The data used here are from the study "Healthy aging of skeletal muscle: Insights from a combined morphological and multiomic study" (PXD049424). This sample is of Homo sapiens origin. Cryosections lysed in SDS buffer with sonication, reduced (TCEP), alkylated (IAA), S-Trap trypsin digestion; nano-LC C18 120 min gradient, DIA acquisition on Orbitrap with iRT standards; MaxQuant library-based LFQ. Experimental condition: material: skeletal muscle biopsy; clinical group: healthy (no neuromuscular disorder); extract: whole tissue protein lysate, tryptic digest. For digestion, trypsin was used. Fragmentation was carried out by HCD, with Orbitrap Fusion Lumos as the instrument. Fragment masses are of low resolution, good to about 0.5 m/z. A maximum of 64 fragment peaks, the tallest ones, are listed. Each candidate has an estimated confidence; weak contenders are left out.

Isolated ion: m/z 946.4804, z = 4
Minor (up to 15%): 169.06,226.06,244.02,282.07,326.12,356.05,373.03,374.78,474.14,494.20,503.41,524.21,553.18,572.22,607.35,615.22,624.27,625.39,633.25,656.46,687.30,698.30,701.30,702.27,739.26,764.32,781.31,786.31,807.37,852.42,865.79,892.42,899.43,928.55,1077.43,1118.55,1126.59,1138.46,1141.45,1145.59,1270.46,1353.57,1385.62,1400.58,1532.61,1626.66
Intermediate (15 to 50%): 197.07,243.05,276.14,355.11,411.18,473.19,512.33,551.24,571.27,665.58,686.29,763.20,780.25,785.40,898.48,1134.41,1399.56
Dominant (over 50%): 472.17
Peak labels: 276.14 is y2; 472.17 is y4; 571.27 is y5; 686.29 is y6; 785.40 is y7; 898.48 is y8; 1141.45 is y10; 1270.46 is y11; 1399.56 is y12; 1626.66 is y14; 1077.43 is y19²⁺; 243.05 is b2; 633.25 is b5; 780.25 is b6; 1134.41 is b9; 1532.61 is b13; 226.06 is b2-NH3; 615.22 is b5-H2O; 763.20 is b6-NH3; 473.19 is y4 iso1; 572.22 is y5 iso1; 764.32 is b6-NH3 iso1; 781.31 is b6 iso1; 899.43 is y8 iso1; 1400.58 is y12 iso1
Likeliest peptide: NQFQDFPEQLTALPALETINLEENEIVDVPVEK
Match probability: 99%
Modifications: none
Elemental formula: C169H264N40O58
Theoretical neutral mass: 3781.8938 Da
Error: -0.3 ppm
Intensity explained: 51%
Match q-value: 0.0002
Source protein: Leucine-rich repeat-containing protein 20 (LRRC20, Q8TCA0)
Protein positions: 107-139
Neutral mass: 3781.892 Da
Order not fixed by the main ion series: N1-Q2, F3-D5, P7-Q9, L10-L13, A15-I19, N20-L21, N24-E25, P30-V31, E32-K33